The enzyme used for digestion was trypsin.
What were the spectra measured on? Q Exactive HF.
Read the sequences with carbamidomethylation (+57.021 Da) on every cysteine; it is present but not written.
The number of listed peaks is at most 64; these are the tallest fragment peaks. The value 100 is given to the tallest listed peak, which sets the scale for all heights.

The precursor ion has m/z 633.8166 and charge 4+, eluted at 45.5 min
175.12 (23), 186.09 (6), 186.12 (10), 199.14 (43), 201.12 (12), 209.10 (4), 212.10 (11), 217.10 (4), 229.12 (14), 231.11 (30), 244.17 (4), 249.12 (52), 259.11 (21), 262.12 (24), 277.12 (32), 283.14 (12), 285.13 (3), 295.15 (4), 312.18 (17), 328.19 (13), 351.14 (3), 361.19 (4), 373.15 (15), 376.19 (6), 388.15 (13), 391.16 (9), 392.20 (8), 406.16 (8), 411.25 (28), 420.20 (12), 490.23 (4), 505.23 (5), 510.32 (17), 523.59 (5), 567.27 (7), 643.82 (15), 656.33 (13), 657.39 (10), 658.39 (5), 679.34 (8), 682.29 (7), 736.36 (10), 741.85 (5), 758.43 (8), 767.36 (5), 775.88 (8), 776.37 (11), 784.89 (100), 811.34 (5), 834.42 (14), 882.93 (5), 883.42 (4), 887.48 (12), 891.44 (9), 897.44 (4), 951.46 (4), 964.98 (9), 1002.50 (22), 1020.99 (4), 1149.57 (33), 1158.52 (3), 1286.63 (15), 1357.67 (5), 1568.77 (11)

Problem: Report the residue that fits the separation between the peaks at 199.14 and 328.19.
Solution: The observed gap, 129.05, agrees with the residue mass of glutamate (E), 129.04.

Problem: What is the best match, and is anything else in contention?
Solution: {"VVEFEFNVPNAHFDETFVVHR": 0.99}

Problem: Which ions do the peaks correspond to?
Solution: 175.12 = y1, 199.14 = b2, 201.12 = internal VE-CO, 209.10 = internal AH, 212.10 = internal PN, 229.12 = internal VE, 231.11 = internal TF-H2O, 249.12 = internal TF, 259.11 = internal EF-H2O, 262.12 = internal FN, 277.12 = internal EF, 283.14 = internal PNA, 285.13 = internal HF, 295.15 = y2-NH3, 312.18 = y2, 328.19 = b3, 373.15 = internal EFN-H2O, 376.19 = internal VEF, 388.15 = internal EFE-H2O, 391.16 = internal EFN, 406.16 = internal EFE, 411.25 = y3, 420.20 = internal PNAH, 490.23 = internal EFNV, 505.23 = internal VEFE, 510.32 = y4, 523.59 = y13^3+, 567.27 = internal PNAHF, 643.82 = y10^2+, 679.34 = y11^2+, 682.29 = internal PNAHFD, 736.36 = y12^2+, 758.43 = y6, 775.88 = y13-H2O^2+, 776.37 = y13-NH3^2+, 784.89 = y13^2+, 834.42 = y14^2+, 882.93 = y15-NH3^2+, 887.48 = y7, 891.44 = y15^2+, 964.98 = y16^2+, 1002.50 = y8, 1149.57 = y9, 1286.63 = y10, 1357.67 = y11, 1568.77 = y13

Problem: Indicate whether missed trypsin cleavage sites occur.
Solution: Zero missed sites.